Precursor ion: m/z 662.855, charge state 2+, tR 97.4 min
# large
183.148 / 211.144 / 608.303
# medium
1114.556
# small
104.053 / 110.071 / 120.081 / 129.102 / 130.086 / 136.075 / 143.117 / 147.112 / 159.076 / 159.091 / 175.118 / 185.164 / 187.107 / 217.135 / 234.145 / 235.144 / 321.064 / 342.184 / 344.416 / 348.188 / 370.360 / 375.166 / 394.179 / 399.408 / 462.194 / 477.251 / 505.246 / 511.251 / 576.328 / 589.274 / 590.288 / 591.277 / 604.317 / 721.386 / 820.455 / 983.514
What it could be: {"PIMYVLPYNSK": "99%"}
Modifications: none; Formula: C63H97N13O16S; Theoretical neutral mass: 1323.6897 Da; Bonds covered: 9 of 10; Measured neutral mass: 1323.695 Da; Order taken from the database: P1-I2
Marked peaks:
  147.112 y(1)
  234.145 y(2)
  348.188 y(3)
  511.251 y(4)
  608.303 y(5)
  721.386 y(6)
  820.455 y(7)
  983.514 y(8)
  1114.556 y(9)
  211.144 b(2)
  342.184 b(3)
  505.246 b(4)
  604.317 b(5)
  129.102 y(1)-H2O
  130.086 y(1)-NH3
  590.288 y(5)-H2O
  591.277 y(5)-NH3
  183.148 a(2)
  477.251 a(4)
  375.166 int PYN
  394.179 int MYV
  462.194 int PYNS
  104.053 imm. M
  136.075 imm. Y

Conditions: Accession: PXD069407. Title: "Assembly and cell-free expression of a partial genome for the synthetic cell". Sample details: material: cell-free expression reaction (PURE system); time: 16 h at 37 °C; extract: tryptic digest. Digestion enzyme: trypsin. The instrument in this experiment was Q Exactive.